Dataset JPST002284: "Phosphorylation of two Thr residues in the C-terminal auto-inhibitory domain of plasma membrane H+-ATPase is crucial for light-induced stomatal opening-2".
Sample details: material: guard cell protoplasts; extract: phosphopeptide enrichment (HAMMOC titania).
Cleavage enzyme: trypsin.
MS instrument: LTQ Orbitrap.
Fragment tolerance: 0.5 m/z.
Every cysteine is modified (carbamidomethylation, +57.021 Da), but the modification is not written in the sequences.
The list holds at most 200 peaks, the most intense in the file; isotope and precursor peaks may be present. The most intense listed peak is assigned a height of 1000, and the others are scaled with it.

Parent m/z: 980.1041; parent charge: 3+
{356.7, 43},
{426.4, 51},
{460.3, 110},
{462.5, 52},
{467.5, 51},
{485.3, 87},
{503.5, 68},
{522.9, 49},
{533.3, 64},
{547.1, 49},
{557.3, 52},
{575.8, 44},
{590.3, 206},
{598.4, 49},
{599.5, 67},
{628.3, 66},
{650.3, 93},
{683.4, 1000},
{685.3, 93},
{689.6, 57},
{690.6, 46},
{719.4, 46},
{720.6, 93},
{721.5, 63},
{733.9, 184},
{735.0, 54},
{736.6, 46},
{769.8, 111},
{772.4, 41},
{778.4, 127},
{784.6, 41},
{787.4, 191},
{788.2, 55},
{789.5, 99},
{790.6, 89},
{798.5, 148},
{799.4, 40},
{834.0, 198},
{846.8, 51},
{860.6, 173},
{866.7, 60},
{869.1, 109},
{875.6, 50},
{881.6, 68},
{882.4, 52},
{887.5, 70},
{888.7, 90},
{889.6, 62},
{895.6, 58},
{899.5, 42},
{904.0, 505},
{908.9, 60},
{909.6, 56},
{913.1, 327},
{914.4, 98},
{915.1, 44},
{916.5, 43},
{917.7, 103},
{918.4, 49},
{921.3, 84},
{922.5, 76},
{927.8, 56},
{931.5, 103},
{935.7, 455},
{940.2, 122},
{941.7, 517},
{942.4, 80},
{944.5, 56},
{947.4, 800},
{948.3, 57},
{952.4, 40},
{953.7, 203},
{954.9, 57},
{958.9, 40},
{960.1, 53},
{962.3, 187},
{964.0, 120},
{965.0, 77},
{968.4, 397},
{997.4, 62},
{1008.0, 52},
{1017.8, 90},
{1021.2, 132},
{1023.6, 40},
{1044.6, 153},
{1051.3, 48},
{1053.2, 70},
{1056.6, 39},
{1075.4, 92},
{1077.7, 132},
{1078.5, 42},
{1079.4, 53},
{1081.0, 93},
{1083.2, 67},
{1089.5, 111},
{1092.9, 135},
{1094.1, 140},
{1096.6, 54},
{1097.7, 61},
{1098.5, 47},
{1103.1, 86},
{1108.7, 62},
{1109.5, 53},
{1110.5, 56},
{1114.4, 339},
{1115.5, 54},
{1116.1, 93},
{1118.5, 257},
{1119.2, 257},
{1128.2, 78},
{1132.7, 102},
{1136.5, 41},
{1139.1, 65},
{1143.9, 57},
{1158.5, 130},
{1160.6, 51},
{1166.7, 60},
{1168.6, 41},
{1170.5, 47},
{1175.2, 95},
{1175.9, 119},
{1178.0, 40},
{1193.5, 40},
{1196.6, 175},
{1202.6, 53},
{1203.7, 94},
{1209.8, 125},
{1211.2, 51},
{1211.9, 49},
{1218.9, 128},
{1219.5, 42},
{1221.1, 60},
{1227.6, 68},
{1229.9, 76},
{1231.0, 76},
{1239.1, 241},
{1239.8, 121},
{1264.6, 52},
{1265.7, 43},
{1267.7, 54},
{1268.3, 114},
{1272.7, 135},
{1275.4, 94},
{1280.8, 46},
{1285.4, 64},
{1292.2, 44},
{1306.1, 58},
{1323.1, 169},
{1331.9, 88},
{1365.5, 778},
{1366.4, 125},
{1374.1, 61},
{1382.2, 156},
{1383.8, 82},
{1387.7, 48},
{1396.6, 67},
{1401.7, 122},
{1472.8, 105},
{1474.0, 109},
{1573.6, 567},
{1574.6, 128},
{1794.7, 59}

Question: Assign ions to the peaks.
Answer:
| m/z | ion |
|---|---|
| 533.3 | y4 |
| 590.3 | y5 |
| 1044.6 | y9 |
| 1268.3 | y11 |
| 1365.5 | y12 |
| 683.4 | y12(2+) |
| 733.9 | y13(2+) |
| 769.8 | y14(2+) |
| 834.0 | y15(2+) |
| 913.1 | y17(2+) |
| 962.3 | y18(2+) |
| 1227.6 | y24(2+) |
| 485.3 | b4 |
| 685.3 | b6 |
| 772.4 | b7 |
| 1114.4 | b11 |
| 1272.7 | b13 |
| 1401.7 | b14 |
| 1472.8 | b15 |
| 1573.6 | b16 |
| 787.4 | b16(2+) |
| 1203.7 | b24(2+) |
| 1239.1 | b25(2+) |
| 1331.9 | b26(2+) |
| 1170.5 | y11-H3PO4 |
| 1267.7 | y12-H3PO4 |
| 904.0 | y17-H2O(2+) |
| 997.4 | b10-H2O |
| 778.4 | b16-H2O(2+) |
| 1323.1 | b26-H2O(2+) |
| 1175.2 | b23(2+) or y23-H2O(2+) |
| 1115.5 | b11 M+1 |
| 1366.4 | y12 M+1 |
| 1474.0 | b15 M+1 |
| 1574.6 | b16 M+1 |

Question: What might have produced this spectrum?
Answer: QNEISLSDAGVSAEATPGS[Phospho]PDLEGAWEK (prob. 0.98)

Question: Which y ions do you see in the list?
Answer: y4, y5, y9, y11, y12, y13, y14, y15, y17, y18 and y24.